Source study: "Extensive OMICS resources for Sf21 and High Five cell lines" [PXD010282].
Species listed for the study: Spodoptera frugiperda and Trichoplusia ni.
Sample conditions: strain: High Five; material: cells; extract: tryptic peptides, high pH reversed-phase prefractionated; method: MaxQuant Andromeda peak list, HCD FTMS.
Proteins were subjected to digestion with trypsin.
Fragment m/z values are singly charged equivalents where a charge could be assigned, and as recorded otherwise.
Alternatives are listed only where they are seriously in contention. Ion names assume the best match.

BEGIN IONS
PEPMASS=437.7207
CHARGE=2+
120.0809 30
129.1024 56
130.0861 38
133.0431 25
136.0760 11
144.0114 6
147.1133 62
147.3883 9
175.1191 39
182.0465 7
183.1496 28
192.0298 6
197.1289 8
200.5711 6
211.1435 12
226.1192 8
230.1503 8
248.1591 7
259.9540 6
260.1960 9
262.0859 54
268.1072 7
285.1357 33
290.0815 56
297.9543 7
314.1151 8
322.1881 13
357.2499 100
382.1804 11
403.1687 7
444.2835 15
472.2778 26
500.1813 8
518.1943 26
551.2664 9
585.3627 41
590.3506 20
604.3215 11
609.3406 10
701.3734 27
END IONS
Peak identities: 357.2499 [y3]; 147.1133 [y1]; 290.0815 [b2]; 129.1024 [y1-H2O]; 262.0859 [a2]; 585.3627 [y5]; 130.0861 [y1-NH3]; 183.1496 [internal PI-CO]; 472.2778 [y4]; 518.1943 [b4]; 133.0431 [a1]; 211.1435 [internal PI]; 260.1960 [y2]; 500.1813 [b4-H2O]; 403.1687 [b3]
Suggested sequence: C[Carbamidomethyl]EIDPIK (near certain, 99%)
Modified residues: carbamidomethylation on C1; Molecular formula: C37H63N9O13S; Matched intensity: 63%; Backbone bonds with an ion: 5 of 6; Protein match: Engulfment and cell motility protein 1 (LOC113497273, A0A7E5VW33); Location: 377-383; Taxon: Trichoplusia ni; Measured neutral mass: 873.427 Da; Residues the ladder does not order: C1-E2